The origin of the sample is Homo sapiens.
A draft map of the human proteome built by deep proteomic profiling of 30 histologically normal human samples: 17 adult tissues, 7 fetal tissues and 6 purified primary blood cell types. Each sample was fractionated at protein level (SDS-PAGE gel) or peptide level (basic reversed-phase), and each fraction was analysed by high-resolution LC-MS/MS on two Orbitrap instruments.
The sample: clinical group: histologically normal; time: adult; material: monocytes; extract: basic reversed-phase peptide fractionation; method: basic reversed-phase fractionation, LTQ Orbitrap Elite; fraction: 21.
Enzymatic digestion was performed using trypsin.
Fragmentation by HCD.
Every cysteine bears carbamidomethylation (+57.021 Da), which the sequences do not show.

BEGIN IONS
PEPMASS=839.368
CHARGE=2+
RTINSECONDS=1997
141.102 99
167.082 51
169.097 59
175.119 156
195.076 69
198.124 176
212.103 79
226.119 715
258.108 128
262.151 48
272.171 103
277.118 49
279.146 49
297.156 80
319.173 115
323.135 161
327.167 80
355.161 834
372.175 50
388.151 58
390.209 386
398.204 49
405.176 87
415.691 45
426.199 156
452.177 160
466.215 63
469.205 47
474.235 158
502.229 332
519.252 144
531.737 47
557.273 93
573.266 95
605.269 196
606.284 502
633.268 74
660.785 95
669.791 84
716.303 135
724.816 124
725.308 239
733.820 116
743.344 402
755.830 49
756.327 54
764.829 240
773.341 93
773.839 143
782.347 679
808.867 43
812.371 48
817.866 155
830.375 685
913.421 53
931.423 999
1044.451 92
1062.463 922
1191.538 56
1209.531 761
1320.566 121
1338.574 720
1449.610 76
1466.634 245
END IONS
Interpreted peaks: 175.119 (y1) | 262.151 (y2) | 319.173 (y3) | 390.209 (y4) | 519.252 (y5) | 606.284 (y6) | 743.344 (y7) | 372.175 (y7 2+) | 830.375 (y8) | 415.691 (y8 2+) | 931.423 (y9) | 466.215 (y9 2+) | 1062.463 (y10) | 531.737 (y10 2+) | 1209.531 (y11) | 605.269 (y11 2+) | 1338.574 (y12) | 669.791 (y12 2+) | 1466.634 (y13) | 733.820 (y13 2+) | 782.347 (y14 2+) | 212.103 (b2) | 469.205 (b4) | 502.229 (y5-NH3) | 812.371 (y8-H2O) | 913.421 (y9-H2O) | 1044.451 (y10-H2O) | 1320.566 (y12-H2O) | 660.785 (y12-H2O 2+) | 1449.610 (y13-NH3) | 724.816 (y13-H2O 2+) | 725.308 (y13-NH3 2+) | 773.341 (y14-H2O 2+) | 773.839 (y14-NH3 2+) | 323.135 (b3-NH3) | 452.177 (b4-NH3) | 198.124 (int. PQ-CO) | 226.119 (int. PQ) | 258.108 (int. QE) | 277.118 (int. EF) | 355.161 (int. PQE) | 405.176 (int. QEF) | 633.268 (int. PQEFM)
Rank 1: [Carbamyl]-APQEFMTSHSEAGSR [99%]
Elemental formula: C68H104N22O26S
Calculated monoisotopic mass: 1676.7213 Da
Bonds covered: 14 of 14
Organism: Homo sapiens
Neutral mass: 1676.721 Da
Residues whose order the peaks leave open: none